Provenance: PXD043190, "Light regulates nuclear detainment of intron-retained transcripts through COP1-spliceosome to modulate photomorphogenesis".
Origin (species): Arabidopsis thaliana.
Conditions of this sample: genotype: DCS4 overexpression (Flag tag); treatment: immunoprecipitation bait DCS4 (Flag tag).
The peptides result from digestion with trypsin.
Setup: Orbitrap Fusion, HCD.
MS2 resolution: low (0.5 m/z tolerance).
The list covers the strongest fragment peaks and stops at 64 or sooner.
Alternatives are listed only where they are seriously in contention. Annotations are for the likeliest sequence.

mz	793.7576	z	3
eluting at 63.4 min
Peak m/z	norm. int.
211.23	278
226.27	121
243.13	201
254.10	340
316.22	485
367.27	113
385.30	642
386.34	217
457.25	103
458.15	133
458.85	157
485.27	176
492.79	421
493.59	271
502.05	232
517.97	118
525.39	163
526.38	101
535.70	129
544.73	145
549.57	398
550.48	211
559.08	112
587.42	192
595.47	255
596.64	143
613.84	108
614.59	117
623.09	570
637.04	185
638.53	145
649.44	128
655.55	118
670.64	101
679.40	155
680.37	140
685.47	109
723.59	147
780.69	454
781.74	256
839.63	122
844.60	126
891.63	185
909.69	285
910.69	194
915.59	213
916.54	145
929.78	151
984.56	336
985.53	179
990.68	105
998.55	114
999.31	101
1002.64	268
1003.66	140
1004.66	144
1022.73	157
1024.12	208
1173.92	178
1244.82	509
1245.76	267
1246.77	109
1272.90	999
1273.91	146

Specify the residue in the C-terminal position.
It is leucine or isoleucine (L/I).

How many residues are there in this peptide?
24 residues long.

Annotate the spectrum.
385.30 = y4 | 595.47 = y6 | 723.59 = y7 | 780.69 = y8 | 909.69 = y9 | 1022.73 = y10 | 1004.66 = y21^2+ | 844.60 = b9 | 915.59 = b10 | 1002.64 = b11 | 502.05 = b11^2+ | 1244.82 = b13 | 623.09 = b13^2+ | 679.40 = b14^2+ | 655.55 = b6-H2O | 984.56 = b11-H2O | 549.57 = b12-H2O^2+ | 670.64 = b14-H2O^2+ | 386.34 = y4 iso1 | 781.74 = y8 iso1 | 910.69 = y9 iso1 | 916.54 = b10 iso1 | 985.53 = b11-H2O iso1 | 1003.66 = b11 iso1 | 1245.76 = b13 iso1

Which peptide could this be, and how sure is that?
* M[+15.9949]SHISTGGGASLELLEGKPLPGVL [98%]

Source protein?
Phosphoglycerate kinase 3, cytosolic (PGK3, Q9SAJ4), residues 373 to 396; it is shared, with other genes numbering 1.

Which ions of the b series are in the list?
b9, b10, b11, b13 and b14.

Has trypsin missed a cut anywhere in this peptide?
No missed sites.

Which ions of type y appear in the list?
y4, y6, y7, y8, y9, y10 and y21.